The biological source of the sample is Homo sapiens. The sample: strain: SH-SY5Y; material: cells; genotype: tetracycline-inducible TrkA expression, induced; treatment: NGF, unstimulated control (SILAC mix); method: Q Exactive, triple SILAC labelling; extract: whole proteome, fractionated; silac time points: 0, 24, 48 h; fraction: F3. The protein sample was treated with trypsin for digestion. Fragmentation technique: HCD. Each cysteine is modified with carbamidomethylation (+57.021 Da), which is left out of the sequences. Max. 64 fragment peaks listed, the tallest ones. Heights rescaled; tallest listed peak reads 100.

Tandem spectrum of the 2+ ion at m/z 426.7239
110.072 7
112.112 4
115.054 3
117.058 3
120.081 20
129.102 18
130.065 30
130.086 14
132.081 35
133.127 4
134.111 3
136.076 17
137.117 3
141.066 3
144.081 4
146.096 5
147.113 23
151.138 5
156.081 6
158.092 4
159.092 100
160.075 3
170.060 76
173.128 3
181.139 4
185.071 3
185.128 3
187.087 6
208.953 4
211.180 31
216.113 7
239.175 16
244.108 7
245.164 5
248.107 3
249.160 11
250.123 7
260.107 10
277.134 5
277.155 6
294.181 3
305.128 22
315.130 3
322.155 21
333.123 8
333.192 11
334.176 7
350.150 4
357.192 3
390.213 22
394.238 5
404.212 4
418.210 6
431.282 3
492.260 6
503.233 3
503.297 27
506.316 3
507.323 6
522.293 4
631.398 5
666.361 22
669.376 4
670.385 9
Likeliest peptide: WYLGWK (99%)
Mods: none
Chemical formula: C45H57N9O8
Mass error: +0.3 ppm
Protein match: Tuftelin-interacting protein 11 (TFIP11, Q9UBB9)
Location: 682-687
Order not fixed by the main ion series: none
Fragment assignments:
129.102 → y1-H2O
130.086 → y1-NH3
136.076 → Imm-Y
147.113 → y1
159.092 → Imm-W
322.155 → a2
333.192 → y2
334.176 → int(YLG)
350.150 → b2
357.192 → int(LGW)
390.213 → y3
418.210 → precursor-NH3 2+
503.297 → y4
666.361 → y5